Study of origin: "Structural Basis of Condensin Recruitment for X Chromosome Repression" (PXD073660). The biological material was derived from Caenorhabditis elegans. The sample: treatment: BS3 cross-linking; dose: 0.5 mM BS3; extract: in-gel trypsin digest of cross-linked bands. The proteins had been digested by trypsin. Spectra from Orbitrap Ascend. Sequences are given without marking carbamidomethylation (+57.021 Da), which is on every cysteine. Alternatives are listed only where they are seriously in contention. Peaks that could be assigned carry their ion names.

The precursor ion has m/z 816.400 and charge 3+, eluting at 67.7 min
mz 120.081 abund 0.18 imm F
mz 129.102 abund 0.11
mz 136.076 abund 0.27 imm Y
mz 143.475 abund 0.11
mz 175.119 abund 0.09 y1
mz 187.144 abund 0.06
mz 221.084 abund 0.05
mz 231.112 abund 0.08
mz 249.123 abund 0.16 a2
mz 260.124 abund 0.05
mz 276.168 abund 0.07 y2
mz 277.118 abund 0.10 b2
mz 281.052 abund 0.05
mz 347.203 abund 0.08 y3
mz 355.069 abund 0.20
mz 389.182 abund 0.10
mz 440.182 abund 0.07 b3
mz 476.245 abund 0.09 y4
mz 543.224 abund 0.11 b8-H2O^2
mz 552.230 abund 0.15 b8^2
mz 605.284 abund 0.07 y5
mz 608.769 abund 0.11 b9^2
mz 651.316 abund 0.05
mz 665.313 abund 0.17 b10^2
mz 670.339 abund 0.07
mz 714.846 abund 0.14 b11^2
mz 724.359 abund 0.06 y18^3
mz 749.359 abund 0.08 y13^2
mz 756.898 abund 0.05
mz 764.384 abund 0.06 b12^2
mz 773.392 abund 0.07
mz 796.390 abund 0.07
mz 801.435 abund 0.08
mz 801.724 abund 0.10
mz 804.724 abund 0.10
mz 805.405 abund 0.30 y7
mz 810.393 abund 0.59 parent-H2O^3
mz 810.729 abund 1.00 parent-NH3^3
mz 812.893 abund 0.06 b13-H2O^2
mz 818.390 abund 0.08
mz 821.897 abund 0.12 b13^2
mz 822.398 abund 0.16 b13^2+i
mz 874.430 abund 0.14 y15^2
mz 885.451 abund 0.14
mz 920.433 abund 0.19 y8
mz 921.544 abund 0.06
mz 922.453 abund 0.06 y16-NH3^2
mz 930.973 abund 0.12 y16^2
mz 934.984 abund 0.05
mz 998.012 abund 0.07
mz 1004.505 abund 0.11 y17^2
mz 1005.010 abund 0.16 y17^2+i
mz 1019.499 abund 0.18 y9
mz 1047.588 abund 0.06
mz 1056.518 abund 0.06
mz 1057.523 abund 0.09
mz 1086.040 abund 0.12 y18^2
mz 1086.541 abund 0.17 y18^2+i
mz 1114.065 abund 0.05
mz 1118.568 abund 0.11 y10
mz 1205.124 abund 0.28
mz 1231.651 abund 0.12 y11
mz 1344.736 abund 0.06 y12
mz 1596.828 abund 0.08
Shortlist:
1) EFYFLIHDILVVDSLEEATR with a calcium ion in place of two protons (+37.947 Da) (unlocalised) - probable, 90%